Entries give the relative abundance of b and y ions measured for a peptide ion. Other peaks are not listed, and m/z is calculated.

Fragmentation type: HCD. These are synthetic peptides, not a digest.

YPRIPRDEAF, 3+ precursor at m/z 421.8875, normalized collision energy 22
    166.086 | 0.29 <y1>
    237.123 | 0.01 <y2>
    449.748 | 0.03 <b7^2>
    502.270 | 0.01 <y8^2>
    514.270 | 0.25 <b8^2>
    549.788 | 1.00 <b9^2>
    550.796 | 0.36 <y9^2>
    734.347 | 0.01 <y6>

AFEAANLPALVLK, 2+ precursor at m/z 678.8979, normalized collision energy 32
    147.113 | 0.11 <y1>
    219.113 | 0.73 <b2>
    260.197 | 0.20 <y2>
    320.723 | 0.01 <y6^2>
    348.155 | 0.45 <b3>
    359.265 | 0.14 <y3>
    419.193 | 0.16 <b4>
    472.349 | 0.08 <y4>
    490.230 | 0.05 <b5>
    543.386 | 0.04 <y5>
    604.273 | 0.03 <b6>
    640.439 | 1.00 <y6>
    717.357 | 0.06 <b7>
    753.523 | 0.25 <y7>
    867.566 | 0.44 <y8>
    885.446 | 0.01 <b9>
    938.603 | 0.46 <y9>
    1009.640 | 0.43 <y10>
    1138.683 | 0.20 <y11>

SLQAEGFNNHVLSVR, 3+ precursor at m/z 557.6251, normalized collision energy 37
    175.119 | 0.41 <y1>
    201.123 | 0.43 <b2>
    274.187 | 0.11 <y2>
    329.182 | 0.11 <b3>
    355.719 | 0.16 <y6^2>
    361.219 | 0.59 <y3>
    400.219 | 0.04 <b4>
    412.741 | 0.10 <y7^2>
    469.762 | 0.22 <y8^2>
    474.303 | 1.00 <y4>
    543.296 | 0.16 <y9^2>
    571.807 | 0.53 <y10^2>
    573.372 | 0.74 <y5>
    636.328 | 0.15 <y11^2>
    671.847 | 0.21 <y12^2>
    710.431 | 0.44 <y6>
    735.876 | 0.01 <y13^2>
    824.474 | 0.28 <y7>
    938.517 | 0.32 <y8>
    1085.585 | 0.06 <y9>
    1142.607 | 0.19 <y10>
    1271.649 | 0.09 <y11>
    1342.686 | 0.02 <y12>

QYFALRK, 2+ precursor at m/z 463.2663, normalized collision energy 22
    147.113 | 0.08 <y1>
    244.171 | 0.02 <y4^2>
    292.129 | 0.28 <b2>
    303.214 | 0.11 <y2>
    317.705 | 0.17 <y5^2>
    390.214 | 0.40 <b6^2>
    399.237 | 0.10 <y6^2>
    416.298 | 0.15 <y3>
    439.198 | 0.07 <b3>
    487.335 | 0.36 <y4>
    634.404 | 1.00 <y5>
    779.420 | 0.06 <b6>
    797.467 | 0.15 <y6>

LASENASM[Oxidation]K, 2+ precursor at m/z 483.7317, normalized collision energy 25
    185.128 | 0.46 <b2>
    391.671 | 0.19 <y7^2>
    427.190 | 0.12 <y8^2>
    566.260 | 0.13 <y5>
    782.335 | 1.00 <y7>
    853.372 | 0.24 <y8>